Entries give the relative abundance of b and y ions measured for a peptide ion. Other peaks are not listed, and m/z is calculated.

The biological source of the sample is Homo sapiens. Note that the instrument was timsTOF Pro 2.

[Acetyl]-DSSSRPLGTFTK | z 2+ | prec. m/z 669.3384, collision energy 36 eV
395.229 739 y3
842.400 782 b8
943.448 739 b9
1090.516 543 b10
1191.564 999 b11

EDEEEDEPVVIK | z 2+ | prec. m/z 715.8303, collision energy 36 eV
245.077 476 b2
260.197 698 y2
359.265 507 y3
374.119 523 b3
458.334 539 y4
503.162 349 b4
555.386 999 y5
684.429 872 y6
747.232 151 b6
799.456 159 y7
876.274 396 b7
928.499 563 y8
1057.541 420 y9
1186.584 460 y10
1301.611 476 y11

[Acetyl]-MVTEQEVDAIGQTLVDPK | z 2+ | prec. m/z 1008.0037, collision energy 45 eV
244.166 653 y2
273.127 983 b2
359.193 530 y3
374.174 353 b3
458.261 461 y4
503.217 676 b4
571.345 161 y5
631.276 307 b5
672.393 615 y6
760.318 500 b6
800.451 538 y7
857.473 999 y8
859.387 761 b7
970.557 346 y9
974.414 261 b8
1041.594 592 y10
1045.451 384 b9
1156.621 215 y11
1158.535 476 b10
1255.689 292 y12
1384.732 377 y13
1512.790 69 y14

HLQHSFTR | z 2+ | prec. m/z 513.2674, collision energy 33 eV
251.150 376 b2
276.167 345 y2
379.209 530 b3
775.385 999 y6
888.469 494 y7

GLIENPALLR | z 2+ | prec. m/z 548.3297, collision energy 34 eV
284.197 454 b3
288.203 417 y2
401.287 558 y3
472.324 423 y4
569.377 932 y5
683.420 282 y6
812.462 999 y7
925.547 264 y8

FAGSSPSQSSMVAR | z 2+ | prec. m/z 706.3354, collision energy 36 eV
246.156 672 y2
450.198 474 b5
563.297 740 y5
634.283 491 b7
650.329 663 y6
778.388 465 y7
865.420 448 y8
936.406 405 b10
962.472 999 y9
1049.504 276 y10
1136.536 267 y11
1193.558 241 y12
1264.595 77 y13

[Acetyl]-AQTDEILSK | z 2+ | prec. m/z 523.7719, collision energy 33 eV
234.145 480 y2
347.229 999 y3
460.313 519 y4
587.231 334 b5
589.356 232 y5
704.383 592 y6
805.430 227 y7
933.489 227 y8

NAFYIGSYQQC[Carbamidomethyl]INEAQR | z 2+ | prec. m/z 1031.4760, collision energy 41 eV
303.178 761 y2
333.156 643 b3
374.215 712 y3
496.219 633 b4
503.257 999 y4
609.303 89 b5
617.300 643 y5
666.325 554 b6
753.357 554 b7
890.415 406 y7
916.420 247 b8
1018.473 267 y8
1044.479 663 b9
1146.532 376 y9
1172.537 148 b10
1309.595 257 y10
1396.627 89 y11
1445.652 396 b12
1453.649 712 y12
1566.733 267 y13

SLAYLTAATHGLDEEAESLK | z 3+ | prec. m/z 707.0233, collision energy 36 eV
201.123 565 b2
260.197 312 y2
272.160 449 b3
347.229 439 y3
435.224 523 b4
476.271 724 y4
515.272 481 b10 2+
547.309 455 y5
548.308 444 b5
600.325 328 b12 2+
614.296 973 y11 2+
649.356 48 b6
664.820 412 y12 2+
676.351 312 y6
700.339 159 y13 2+
722.359 613 b14 2+
735.857 412 y14 2+
786.381 708 y15 2+
786.881 999 b15 2+
805.394 560 y7
842.923 539 y16 2+
920.421 402 y8
924.455 375 y17 2+
930.437 227 b18 2+
959.973 756 y18 2+
1033.505 122 y9
1090.526 714 y10
1227.585 275 y11
1399.670 106 y13
1470.707 53 y14
1571.755 291 y15

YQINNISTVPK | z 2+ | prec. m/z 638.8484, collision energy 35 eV
244.166 999 y2
292.129 489 b2
343.234 571 y3
405.213 235 b3
444.282 245 y4
519.256 459 b4
531.314 550 y5
633.299 612 b5
644.398 540 y6
746.383 622 b6
758.441 530 y7
872.484 866 y8
985.568 918 y9
1130.584 449 b10

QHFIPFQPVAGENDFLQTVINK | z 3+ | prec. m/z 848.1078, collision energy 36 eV
449.732 999 b7 2+
526.277 401 b4
547.793 598 b9 2+
574.356 159 y5
623.330 538 b5
676.343 484 b12 2+
770.398 235 b6
815.499 333 y7
822.933 674 y15 2+
886.963 575 y16 2+
898.457 515 b7
1009.023 477 y18 2+
1377.701 98 y12
1448.738 83 y13

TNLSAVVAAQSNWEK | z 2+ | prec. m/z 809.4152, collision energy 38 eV
216.098 46 b2
276.155 212 y2
329.182 304 b3
416.214 428 b4
462.235 235 y3
487.251 391 b5
576.278 299 y4
586.320 829 b6
663.310 447 y5
685.388 400 b7
756.425 152 b8
791.368 580 y6
827.462 470 b9
862.405 737 y7
933.442 999 y8
1032.511 691 y9
1042.553 97 b11
1131.579 368 y10
1202.616 198 y11
1289.648 180 y12
1402.733 262 y13
1471.718 147 b14

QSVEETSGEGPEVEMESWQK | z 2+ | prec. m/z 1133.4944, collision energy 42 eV
548.283 934 y4
573.251 246 b5
677.325 623 y5
937.408 882 y7
947.395 999 b9
1004.417 610 b10
1262.572 376 y10
1319.594 376 y11
1505.658 298 y13
1592.690 117 y14

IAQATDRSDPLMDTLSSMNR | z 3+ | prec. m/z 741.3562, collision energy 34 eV
313.187 317 b3
384.224 210 b4
420.202 339 y3
479.733 312 b9 2+
507.234 339 y4
528.259 999 b10 2+
584.801 366 b11 2+
594.266 589 y5
632.805 682 y11 2+
650.322 263 b12 2+
690.318 268 y12 2+
707.350 210 y6
707.835 308 b13 2+
758.359 236 b14 2+
808.398 219 y7
843.432 321 b8
858.417 241 b16 2+
869.398 236 y15 2+
919.922 294 y16 2+
923.425 170 y8
955.441 174 y17 2+
958.459 232 b9
1019.470 401 y18 2+
1054.466 236 y9
1054.989 156 y19 2+
1055.512 343 b10
1167.550 107 y10
1168.596 352 b11
1264.602 348 y11
1515.711 156 b14